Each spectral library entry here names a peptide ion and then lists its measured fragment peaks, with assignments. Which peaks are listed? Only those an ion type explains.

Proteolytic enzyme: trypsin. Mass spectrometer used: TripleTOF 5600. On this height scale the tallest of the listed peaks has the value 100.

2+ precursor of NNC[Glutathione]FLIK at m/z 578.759
120.08 19 immonium F
129.10 41 y1-H2O
130.09 62 y1-NH3
147.11 100 y1
212.07 29 b2-NH3
229.09 31 b2
260.20 94 y2
373.28 55 y3
520.35 67 y4
569.76 35 precursor-H2O 2+
570.25 36 precursor-NH3 2+
928.43 47 y5
1010.40 15 b6
Probability correct: 90%

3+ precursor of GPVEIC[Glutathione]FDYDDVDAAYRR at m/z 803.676
120.08 6 immonium F
155.08 20 b2
157.11 4 y1-H2O
226.15 12 a3
254.15 14 b3
318.68 12 y5 2+
365.18 6 b4-H2O
383.19 8 b4
425.73 15 y7 2+
468.28 8 a5
483.25 11 y8 2+
496.28 10 b5
619.32 15 y5-NH3
622.28 10 y10 2+
636.35 8 y5
753.33 10 y12 2+
850.45 8 y7
957.37 6 y13 2+
965.47 6 y8
1013.93 14 y14 2+
1078.42 11 y15 2+
2409.02 100 precursor
Probability correct: 90%